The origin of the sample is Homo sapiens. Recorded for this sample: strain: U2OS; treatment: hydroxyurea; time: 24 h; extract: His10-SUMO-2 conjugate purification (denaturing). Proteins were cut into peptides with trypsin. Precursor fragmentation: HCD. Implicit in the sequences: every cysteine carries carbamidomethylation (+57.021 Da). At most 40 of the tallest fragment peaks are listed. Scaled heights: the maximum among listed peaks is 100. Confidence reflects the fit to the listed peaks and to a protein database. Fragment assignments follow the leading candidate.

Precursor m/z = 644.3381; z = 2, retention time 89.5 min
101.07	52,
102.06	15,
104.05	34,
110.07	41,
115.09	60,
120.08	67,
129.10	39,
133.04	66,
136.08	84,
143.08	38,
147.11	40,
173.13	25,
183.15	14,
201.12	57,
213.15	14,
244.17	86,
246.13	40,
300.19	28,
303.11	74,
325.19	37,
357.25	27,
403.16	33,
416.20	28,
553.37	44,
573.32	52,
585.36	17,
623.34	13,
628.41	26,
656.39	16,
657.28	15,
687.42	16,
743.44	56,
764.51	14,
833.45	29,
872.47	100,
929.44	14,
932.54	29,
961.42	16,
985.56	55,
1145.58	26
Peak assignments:
102.06	immonium E
115.09	a1
129.10	y1-H2O
133.04	immonium C(cam)
143.08	b1
147.11	y1
244.17	y2
303.11	b2
357.25	y3
403.16	CLE internal
416.20	b3
585.36	y5
656.39	y6
743.44	y7
872.47	y8
985.56	y9
1145.58	y10
Likeliest peptide: (+43.01)-VCLESAVELPK 90%
Calculated mass: 1286.6540 Da
Precursor error: +5.9 ppm
Matched intensity: 51%
Protein match: Lys-63-specific deubiquitinase BRCC36 (BRCC3, P46736)
Organism: Homo sapiens